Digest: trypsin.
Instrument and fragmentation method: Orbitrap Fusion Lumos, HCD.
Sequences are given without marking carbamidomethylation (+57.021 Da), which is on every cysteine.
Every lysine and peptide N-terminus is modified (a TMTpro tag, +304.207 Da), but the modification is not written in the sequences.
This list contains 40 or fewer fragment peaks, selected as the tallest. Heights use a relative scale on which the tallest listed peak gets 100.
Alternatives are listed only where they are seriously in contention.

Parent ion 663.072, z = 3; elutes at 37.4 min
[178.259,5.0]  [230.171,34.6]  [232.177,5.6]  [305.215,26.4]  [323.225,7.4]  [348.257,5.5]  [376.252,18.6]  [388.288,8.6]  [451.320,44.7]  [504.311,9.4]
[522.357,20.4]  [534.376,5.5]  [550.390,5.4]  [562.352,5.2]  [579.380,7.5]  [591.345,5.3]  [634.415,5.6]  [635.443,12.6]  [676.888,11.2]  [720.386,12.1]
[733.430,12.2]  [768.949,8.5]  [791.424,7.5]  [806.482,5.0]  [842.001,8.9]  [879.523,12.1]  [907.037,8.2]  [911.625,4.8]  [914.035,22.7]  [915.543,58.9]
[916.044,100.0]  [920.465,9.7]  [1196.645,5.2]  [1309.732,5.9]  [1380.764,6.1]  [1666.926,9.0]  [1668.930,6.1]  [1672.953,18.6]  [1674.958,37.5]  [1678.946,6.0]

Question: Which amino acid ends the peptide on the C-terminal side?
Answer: K, lysine.

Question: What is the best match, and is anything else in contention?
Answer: AQSEAEKLAK
Match confidence: 99%

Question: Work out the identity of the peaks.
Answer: 451.320 = y1; 305.215 = intact tag; 522.357 = y2; 376.252 = b1; 635.443 = y3; 733.430 = b8 2+; 720.386 = b4; 676.888 = b7 2+; 920.465 = b6; 504.311 = b2; 768.949 = b9 2+; 791.424 = b5; 634.415 = y6 2+; 534.376 = y4 2+; 348.257 = a1; 591.345 = b3; 806.482 = y9 2+